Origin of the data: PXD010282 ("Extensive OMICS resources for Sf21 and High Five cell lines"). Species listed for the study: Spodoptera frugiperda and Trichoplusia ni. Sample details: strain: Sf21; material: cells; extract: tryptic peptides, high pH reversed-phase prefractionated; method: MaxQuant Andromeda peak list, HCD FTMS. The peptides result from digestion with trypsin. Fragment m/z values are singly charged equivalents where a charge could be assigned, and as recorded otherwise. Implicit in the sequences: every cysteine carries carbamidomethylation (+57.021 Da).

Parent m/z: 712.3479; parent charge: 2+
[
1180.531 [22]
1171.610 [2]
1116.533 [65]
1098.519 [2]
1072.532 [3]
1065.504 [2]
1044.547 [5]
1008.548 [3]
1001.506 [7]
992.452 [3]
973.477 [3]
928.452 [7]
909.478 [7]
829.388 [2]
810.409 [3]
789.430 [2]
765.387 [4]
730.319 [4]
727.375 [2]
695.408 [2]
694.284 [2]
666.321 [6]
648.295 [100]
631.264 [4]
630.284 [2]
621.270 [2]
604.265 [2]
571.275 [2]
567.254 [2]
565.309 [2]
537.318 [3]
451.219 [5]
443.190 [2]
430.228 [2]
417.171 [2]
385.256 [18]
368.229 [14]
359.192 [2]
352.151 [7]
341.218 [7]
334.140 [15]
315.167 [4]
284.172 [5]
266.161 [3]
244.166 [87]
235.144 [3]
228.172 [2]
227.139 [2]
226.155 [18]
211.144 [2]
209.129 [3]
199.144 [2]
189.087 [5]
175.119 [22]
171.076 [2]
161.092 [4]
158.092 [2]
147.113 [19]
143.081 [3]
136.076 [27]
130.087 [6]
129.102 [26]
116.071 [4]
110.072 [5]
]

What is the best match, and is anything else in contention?
STYVVM[Oxidation]RPDDPK
Match confidence: 99%
Other candidates: nothing close

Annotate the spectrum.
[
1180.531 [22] [b10]
1171.610 [2] [y10-64]
1116.533 [65] [b10-64]
1098.519 [2] [none]
1072.532 [3] [none]
1065.504 [2] [b9]
1044.547 [5] [none]
1008.548 [3] [y9-64]
1001.506 [7] [b9-64]
992.452 [3] [none]
973.477 [3] [y8]
928.452 [7] [none]
909.478 [7] [y8-64]
829.388 [2] [none]
810.409 [3] [y7-64]
789.430 [2] [b7-64]
765.387 [4] [none]
730.319 [4] [none]
727.375 [2] [y6]
695.408 [2] [none]
694.284 [2] [none]
666.321 [6] [none]
648.295 [100] [none]
631.264 [4] [none]
630.284 [2] [b11-18^2]
621.270 [2] [none]
604.265 [2] [none]
571.275 [2] [y5]
567.254 [2] [none]
565.309 [2] [none]
537.318 [3] [none]
451.219 [5] [b4]
443.190 [2] [none]
430.228 [2] [none]
417.171 [2] [none]
385.256 [18] [none]
368.229 [14] [none]
359.192 [2] [y3]
352.151 [7] [b3]
341.218 [7] [none]
334.140 [15] [b3-18]
315.167 [4] [none]
284.172 [5] [none]
266.161 [3] [none]
244.166 [87] [y2]
235.144 [3] [none]
228.172 [2] [none]
227.139 [2] [y2-17]
226.155 [18] [y2-18]
211.144 [2] [none]
209.129 [3] [none]
199.144 [2] [none]
189.087 [5] [b2]
175.119 [22] [none]
171.076 [2] [b2-18]
161.092 [4] [a2]
158.092 [2] [none]
147.113 [19] [y1]
143.081 [3] [none]
136.076 [27] [imm(Y)]
130.087 [6] [y1-17]
129.102 [26] [y1-18]
116.071 [4] [none]
110.072 [5] [none]
]

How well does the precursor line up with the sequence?
With a calculated m/z of 712.3479, the error comes to 0.0 ppm.

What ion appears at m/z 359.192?
Ion y3 is the peak at m/z 359.192: the last 3 residues (DPK), charge 1+.